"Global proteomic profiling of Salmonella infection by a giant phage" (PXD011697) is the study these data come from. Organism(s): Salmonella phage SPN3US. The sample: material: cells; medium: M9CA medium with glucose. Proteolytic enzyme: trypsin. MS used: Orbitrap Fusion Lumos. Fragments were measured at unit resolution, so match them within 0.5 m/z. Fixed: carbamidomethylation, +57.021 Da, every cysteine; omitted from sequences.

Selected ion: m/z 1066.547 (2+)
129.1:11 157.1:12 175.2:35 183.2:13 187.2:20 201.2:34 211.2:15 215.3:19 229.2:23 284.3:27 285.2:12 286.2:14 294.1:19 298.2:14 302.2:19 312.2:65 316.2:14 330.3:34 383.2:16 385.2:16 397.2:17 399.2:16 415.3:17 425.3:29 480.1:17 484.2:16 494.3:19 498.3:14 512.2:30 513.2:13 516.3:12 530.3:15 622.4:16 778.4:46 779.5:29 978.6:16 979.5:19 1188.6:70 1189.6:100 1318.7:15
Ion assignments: y1 +R at 175.2, y5 at 622.4, y7 +GV at 778.4, y9 +TV at 978.6, y11 +PI at 1188.6, b2 +EV at 229.2, b3 +T at 330.3, b5 +LS at 530.3, y1-H2O at 157.1, b2-H2O at 211.2, b3-H2O at 312.2, b4-H2O at 425.3, b5-H2O at 512.2, a2 at 201.2, a3 at 302.2, a4 at 415.3, b5-H2O 13C at 513.2, y7 13C at 779.5
Top candidate: EVTLSVDAEPITVGVANFDR [probable]
Modifications: none
Share of listed intensity explained: 54%
Bond coverage: 8 of 19
Protein's organism: Salmonella phage
Neutral mass: 2131.079 Da